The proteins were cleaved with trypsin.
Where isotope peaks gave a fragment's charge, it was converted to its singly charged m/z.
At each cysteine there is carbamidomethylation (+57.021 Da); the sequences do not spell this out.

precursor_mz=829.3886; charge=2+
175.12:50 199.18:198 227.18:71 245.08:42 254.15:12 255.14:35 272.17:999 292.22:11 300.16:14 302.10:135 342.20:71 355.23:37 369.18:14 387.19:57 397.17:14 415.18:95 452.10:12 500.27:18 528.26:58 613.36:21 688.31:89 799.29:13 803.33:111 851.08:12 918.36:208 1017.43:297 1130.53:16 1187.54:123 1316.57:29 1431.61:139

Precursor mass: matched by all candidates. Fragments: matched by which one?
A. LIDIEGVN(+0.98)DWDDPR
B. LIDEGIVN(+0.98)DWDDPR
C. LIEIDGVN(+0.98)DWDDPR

Answer: B
The number of matched b and y ions is 11 for A, 14 for B and 9 for C.

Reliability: 99%
Ions assigned:
mz,ion
175.12,y_1
199.18,a_2
227.18,b_2
245.08,int DE
255.14,y_2-NH3
272.17,y_2
300.16,int EGI
302.10,int DEG
342.20,b_3
387.19,y_3
415.18,int IDEG
500.27,a_5
528.26,b_5
688.31,y_5
803.33,y_6
918.36,y_7
1017.43,y_8
1130.53,y_9
1187.54,y_10
1316.57,y_11
1431.61,y_12